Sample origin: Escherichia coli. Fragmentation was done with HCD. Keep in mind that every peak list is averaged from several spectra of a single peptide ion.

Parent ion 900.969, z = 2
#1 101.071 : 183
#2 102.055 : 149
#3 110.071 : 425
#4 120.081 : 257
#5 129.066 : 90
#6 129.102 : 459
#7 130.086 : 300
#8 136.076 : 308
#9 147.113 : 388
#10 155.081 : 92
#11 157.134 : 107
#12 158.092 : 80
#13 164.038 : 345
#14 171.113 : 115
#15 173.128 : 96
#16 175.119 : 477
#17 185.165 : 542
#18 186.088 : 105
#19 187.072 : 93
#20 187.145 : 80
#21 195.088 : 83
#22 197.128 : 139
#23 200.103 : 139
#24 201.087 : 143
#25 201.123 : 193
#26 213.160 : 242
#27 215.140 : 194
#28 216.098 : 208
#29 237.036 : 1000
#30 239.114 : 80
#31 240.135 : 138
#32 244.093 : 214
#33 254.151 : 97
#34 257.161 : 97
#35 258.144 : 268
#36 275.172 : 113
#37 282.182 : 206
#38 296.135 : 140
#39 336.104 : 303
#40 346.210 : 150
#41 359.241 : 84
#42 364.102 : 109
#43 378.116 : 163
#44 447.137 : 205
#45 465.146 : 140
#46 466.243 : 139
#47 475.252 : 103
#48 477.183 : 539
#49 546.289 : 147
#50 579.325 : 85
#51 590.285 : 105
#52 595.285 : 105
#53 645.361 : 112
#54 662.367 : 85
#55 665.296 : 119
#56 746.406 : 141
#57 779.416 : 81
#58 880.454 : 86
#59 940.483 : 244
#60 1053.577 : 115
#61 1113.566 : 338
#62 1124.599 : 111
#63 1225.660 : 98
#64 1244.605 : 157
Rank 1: [+104.0262]-VLC[+57.0215]VTALGHTVAEAQK
Est. probability: 99%
Modified residues: benzoylation on the N-terminus and carbamidomethylation on C3
Formula: C80H129N21O24S
Monoisotopic mass: 1799.9240 Da
Explained intensity: 30%
Backbone bonds with an ion: 11 of 15
Fragment annotation: 147.113 -> y1 | 275.172 -> y2 | 346.210 -> y3 | 475.252 -> y4 | 546.289 -> y5 | 645.361 -> y6 | 746.406 -> y7 | 940.483 -> y9 | 1053.577 -> y10 | 1124.599 -> y11 | 1225.660 -> y12 | 129.102 -> y1-H2O | 130.086 -> y1-NH3 | 257.161 -> y2-H2O | 258.144 -> y2-NH3 | 296.135 -> internal-GHT | 101.071 -> Imm-Q | 102.055 -> Imm-E | 110.071 -> Imm-H